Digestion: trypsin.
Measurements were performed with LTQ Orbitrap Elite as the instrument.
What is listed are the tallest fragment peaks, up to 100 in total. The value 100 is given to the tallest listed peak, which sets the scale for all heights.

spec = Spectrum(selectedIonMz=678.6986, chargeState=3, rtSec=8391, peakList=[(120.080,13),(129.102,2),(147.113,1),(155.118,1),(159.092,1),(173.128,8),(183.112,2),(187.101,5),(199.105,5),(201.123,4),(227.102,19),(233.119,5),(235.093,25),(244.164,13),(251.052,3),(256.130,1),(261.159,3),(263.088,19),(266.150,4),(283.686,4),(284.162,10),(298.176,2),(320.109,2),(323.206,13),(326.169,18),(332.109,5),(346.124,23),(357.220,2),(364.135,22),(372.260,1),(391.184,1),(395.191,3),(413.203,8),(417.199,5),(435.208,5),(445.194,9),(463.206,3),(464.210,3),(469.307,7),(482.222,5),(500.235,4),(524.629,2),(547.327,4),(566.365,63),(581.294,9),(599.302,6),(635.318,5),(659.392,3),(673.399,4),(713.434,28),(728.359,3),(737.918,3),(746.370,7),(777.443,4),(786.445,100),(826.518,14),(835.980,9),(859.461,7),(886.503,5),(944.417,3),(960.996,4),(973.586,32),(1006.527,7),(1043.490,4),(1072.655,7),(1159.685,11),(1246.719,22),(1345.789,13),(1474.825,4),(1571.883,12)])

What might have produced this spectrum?
IC(mmts)TVPEVSSVFIFPPKPK (prob. 0.99)

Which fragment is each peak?
120.080 F immonium
129.102 y1-H2O
147.113 y1
173.128 int(TV-CO)
183.112 int(TV-H2O)
201.123 int(TV)
227.102 int(PE)
235.093 a2
244.164 y2
251.052 int(C(mmts)T)
261.159 int(FI)
263.088 b2
283.686 y5 2+
298.176 int(TVP)
323.206 int(PPK)
326.169 int(VPE)
346.124 b3-H2O
357.220 y6 2+
364.135 b3
372.260 y3
413.203 int(PEVS)
435.208 a4
445.194 b4-H2O
463.206 b4
500.235 int(PEVSS)
566.365 y5
599.302 int(PEVSSV)
673.399 y12 2+
713.434 y6
737.918 y13 2+
777.443 y14-H2O 2+
786.445 y14 2+
826.518 y7
835.980 y15 2+
886.503 y16 2+
944.417 b9-H2O
960.996 y17 2+
973.586 y8
1043.490 b10-H2O
1072.655 y9
1159.685 y10
1246.719 y11
1345.789 y12
1474.825 y13
1571.883 y14

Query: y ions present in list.
y1, y2, y3, y5, y6, y7, y8, y9, y10, y11, y12, y13, y14, y15, y16 and y17.

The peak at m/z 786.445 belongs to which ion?
The peak at m/z 786.445 is assigned to y14 2+, which represents the last 14 residues (PEVSSVFIFPPKPK), charge 2+.

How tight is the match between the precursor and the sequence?
+0.5 ppm, based on a calculated m/z of 678.6983.